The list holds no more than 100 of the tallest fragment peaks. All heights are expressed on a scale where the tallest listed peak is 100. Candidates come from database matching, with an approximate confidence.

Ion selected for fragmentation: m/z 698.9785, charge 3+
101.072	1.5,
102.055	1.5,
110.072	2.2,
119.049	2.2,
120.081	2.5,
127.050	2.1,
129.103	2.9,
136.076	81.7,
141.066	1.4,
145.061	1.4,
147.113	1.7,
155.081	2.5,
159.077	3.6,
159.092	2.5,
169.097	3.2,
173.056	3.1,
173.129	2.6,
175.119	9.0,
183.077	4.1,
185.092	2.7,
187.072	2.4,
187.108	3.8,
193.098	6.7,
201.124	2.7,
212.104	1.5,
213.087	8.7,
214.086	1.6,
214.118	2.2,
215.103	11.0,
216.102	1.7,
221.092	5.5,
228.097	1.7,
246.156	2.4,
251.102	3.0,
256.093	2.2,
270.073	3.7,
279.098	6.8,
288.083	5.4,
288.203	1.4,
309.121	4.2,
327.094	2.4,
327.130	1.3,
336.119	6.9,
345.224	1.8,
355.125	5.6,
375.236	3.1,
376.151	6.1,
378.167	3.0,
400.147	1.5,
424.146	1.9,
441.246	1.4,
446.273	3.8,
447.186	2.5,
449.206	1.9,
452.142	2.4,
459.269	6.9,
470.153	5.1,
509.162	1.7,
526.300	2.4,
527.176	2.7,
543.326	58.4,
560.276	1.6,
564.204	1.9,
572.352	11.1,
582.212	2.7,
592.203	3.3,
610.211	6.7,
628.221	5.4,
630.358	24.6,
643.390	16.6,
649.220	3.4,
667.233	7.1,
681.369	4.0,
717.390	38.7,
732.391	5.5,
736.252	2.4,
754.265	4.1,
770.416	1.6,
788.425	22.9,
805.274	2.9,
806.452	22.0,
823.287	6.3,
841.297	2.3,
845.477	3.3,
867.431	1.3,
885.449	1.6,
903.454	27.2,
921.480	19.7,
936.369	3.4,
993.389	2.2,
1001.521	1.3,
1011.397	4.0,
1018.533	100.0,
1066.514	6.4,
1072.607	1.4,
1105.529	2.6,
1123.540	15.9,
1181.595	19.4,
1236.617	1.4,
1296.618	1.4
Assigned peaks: y1+ (175.119), y2+ (288.203), y3+ (375.236), y4+ (446.273), y5+ (543.326), y6+ (630.358), y7+ (717.390), y8+ (788.425), y9+ (903.454), y10+ (1066.514), y11+ (1123.540), y12+ (1236.617), b2+ (183.077), b4+ (355.125), b5+ (470.153), b6+ (527.176), b7+ (628.221), y5-NH3+ (526.300), y8-H2O+ (770.416), y9-H2O+ (885.449), y11-H2O+ (1105.529), b5-H2O+ (452.142), b6-H2O+ (509.162), b7-H2O+ (610.211), b8-H2O+ (667.233), b9-H2O+ (754.265), b10-H2O+ (841.297), b12-H2O+ (1011.397), a2+ (155.081), a3+ (212.104), a4+ (327.130), GS-H2O internal (127.050), GT-H2O internal (141.066), GS internal (145.061), GT internal (159.077), PA internal (169.097), GD internal (173.056), SL-CO internal (173.129), SP internal (185.092), DA internal (187.072), GY-CO internal (193.098), SL internal (201.124), GY internal (221.092), YD-CO internal (251.102), YD internal (279.098), GDD internal (288.083), GYD internal (336.119), LGYD internal (449.206), imm Q (101.072), imm Y (136.076)
Proposed sequence: [-17.0265]-QAGDDGTGSSLGYDASSPASLR (0.99)
PTMs: cyclisation to pyroglutamate on the N-terminus | Error: -0.0 ppm | Intensity explained: 57% | Cleavages seen: 17 of 21 | Protein match: Kinesin-like protein (Tb10.61.1750, Q388B7) | Protein positions: 146-167 | Neutral mass: 2093.914 Da

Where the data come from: The sample comes from Trypanosoma brucei. Recorded for this sample: material: cells; time: bloodstream form. Proteolysis: trypsin. The peptides were measured on Q Exactive. Fragments with a clear isotope pattern were recalculated as singly charged ions.